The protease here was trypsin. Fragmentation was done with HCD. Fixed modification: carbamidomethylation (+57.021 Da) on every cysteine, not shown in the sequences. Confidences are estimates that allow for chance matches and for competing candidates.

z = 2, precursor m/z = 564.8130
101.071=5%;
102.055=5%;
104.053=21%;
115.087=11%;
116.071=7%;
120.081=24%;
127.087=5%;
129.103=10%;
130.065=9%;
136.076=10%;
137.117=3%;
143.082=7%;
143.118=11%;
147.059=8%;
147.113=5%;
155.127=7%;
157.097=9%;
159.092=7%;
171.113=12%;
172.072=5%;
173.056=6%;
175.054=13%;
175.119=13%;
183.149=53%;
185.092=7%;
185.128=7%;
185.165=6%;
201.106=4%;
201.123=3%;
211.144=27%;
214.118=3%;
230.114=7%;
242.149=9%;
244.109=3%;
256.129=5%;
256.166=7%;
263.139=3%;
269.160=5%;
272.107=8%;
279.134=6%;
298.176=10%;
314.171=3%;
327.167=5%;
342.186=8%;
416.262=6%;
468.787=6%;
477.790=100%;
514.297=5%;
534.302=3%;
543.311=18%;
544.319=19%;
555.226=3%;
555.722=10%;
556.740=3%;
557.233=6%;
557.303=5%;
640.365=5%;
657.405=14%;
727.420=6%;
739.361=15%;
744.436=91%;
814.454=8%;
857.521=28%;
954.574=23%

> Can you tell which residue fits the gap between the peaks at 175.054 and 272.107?
Observed difference: 97.053. Matching residue: proline (P). Residue mass: 97.053.

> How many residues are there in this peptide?
Number of residues: 9.

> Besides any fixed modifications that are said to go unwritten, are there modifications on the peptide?
Reportable modification: yes; carbamylation on the N-terminus.

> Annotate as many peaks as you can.
  101.071 imm. Q
  104.053 imm. M
  147.059 a1
  175.054 b1
  175.119 y1
  183.149 internal PI-CO
  201.123 internal IS
  211.144 internal PI
  242.149 internal LQ
  244.109 a2
  272.107 b2
  298.176 internal PIS
  416.262 y3
  468.787 y8-H2O²⁺
  477.790 y8²⁺
  544.319 y4
  657.405 y5
  744.436 y6
  857.521 y7
  954.574 y8

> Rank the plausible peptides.
(+43.01)-MPISLQQIR
Match confidence: secure

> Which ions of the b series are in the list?
b1 and b2.

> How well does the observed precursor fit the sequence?
From the calculated m/z, 564.8133, an error of -0.6 ppm follows.

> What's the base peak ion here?
The signal at m/z 477.790 corresponds to y8²⁺, namely the last 8 residues (PISLQQIR), charge 2+.